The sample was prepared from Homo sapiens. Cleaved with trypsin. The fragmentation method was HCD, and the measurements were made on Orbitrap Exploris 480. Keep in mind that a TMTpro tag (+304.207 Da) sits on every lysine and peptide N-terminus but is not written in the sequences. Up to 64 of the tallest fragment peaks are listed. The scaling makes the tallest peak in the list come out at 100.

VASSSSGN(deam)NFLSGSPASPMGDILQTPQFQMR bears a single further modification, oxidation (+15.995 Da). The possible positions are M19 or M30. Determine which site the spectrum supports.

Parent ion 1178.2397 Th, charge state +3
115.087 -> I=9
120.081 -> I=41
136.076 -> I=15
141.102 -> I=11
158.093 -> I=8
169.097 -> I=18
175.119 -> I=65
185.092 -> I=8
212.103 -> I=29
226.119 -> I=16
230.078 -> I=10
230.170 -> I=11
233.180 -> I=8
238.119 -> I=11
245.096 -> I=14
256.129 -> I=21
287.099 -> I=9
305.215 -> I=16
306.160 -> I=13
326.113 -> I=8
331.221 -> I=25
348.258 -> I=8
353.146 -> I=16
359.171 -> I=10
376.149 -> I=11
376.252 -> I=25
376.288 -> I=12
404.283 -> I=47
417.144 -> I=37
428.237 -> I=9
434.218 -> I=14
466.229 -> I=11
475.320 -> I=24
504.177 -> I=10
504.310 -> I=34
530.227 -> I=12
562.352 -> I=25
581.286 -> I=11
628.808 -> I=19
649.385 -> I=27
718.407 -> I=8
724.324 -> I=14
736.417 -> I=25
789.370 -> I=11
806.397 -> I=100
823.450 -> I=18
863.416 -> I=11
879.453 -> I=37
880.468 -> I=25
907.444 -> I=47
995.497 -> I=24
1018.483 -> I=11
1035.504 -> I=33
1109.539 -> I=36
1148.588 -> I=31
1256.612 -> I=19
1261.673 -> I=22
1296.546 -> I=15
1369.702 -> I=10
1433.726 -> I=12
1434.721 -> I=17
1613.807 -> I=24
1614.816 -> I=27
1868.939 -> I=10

Site = M19; peptide = VASSSSGN(deam)NFLSGSPASPM(ox)GDILQTPQFQMR. It is M19, and not M30, that fits y6 at 806.397, y7 at 907.444 and y8 at 1035.504.

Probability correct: 0.95
Fragment assignments: y6 = 806.397 | y1 = 175.119 | y7 = 907.444 | b1 = 404.283 | imm F = 120.081 | internal PM(ox)GD = 417.144 | b9 = 1109.539 | y8 = 1035.504 | y9 = 1148.588 | b4 = 649.385 | y14-CH4SO iso1 = 1614.816 | b7 = 880.468 | b5 = 736.417 | b3 = 562.352 | b2 = 475.320 | y14-CH4SO = 1613.807 | b8 = 995.497 | y10 = 1261.673 | internal SPA = 256.129 | b10 = 1256.612 | b6 = 823.450 | internal PA = 169.097 | y12 iso1 = 1434.721 | internal PQ = 226.119 | intact tag = 305.215 | internal PM(ox) = 245.096 | y3 = 434.218 | y2 = 306.160 | y12 = 1433.726 | a1 = 376.288 | internal PM(ox)GDI = 530.227 | y8-NH3 = 1018.483 | internal SPA-H2O = 238.119 | y6-NH3 = 789.370 | internal PA-CO = 141.102 | y4 = 581.286 | y17-CH4SO = 1868.939 | internal N(deam)N = 230.078 | b11 = 1369.702 | internal GN(deam)N = 287.099 | y1-NH3 = 158.093 | internal SP = 185.092 | b5-H2O = 718.407